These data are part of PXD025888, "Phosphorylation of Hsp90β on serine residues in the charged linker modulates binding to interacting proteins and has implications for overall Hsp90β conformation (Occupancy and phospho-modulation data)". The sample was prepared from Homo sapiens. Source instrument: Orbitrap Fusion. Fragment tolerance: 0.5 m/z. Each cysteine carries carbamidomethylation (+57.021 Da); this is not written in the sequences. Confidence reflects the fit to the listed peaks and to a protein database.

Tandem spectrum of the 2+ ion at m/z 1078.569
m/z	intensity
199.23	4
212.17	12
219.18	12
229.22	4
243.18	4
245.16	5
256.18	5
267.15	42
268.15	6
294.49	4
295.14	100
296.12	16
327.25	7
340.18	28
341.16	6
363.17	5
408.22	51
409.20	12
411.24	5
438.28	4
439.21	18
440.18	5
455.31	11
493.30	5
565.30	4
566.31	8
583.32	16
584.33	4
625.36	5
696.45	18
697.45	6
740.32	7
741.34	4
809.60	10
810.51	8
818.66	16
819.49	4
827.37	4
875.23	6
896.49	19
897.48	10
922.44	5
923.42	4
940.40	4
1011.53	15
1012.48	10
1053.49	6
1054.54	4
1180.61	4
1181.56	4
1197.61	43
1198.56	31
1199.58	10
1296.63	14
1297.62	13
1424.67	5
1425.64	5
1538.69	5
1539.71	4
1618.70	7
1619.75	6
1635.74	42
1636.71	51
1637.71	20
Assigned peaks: 256.18 y2 +TK[+8.0142]; 327.25 y3 +A; 455.31 y4 +Q; 583.32 y5 +Q; 696.45 y6 +I; 896.49 y8 +SI; 1011.53 y9 +D; 1197.61 y10 +W; 1296.63 y11 +V; 1424.67 y12 +Q; 1538.69 y13 +N; 1635.74 y14 +P; 818.66 y14(2+); 295.14 b2 +YM; 408.22 b3 +L; 438.28 y4-NH3; 565.30 y5-H2O; 566.31 y5-NH3; 1180.61 y10-NH3; 267.15 a2; 493.30 a4; 809.60 y7 or y14-H2O(2+); 409.20 b3 isotope; 584.33 y5 isotope; 697.45 y6 isotope; 897.48 y8 isotope; 1012.48 y9 isotope; 1198.56 y10 isotope; 1297.62 y11 isotope; 1425.64 y12 isotope; 1539.71 y13 isotope; 1636.71 y14 isotope
Sequence: YMLLPNQVWDSIIQQATK[+8.0142], near certain
Mods: a heavy SILAC label on K18
Elemental formula: C92[13C]6H154N22[15N]2O28S
From protein: Exportin-1 (XPO1, O14980)
Species: Homo sapiens
Order not fixed by the main ion series: Y1-M2, S11-I12, T17-K18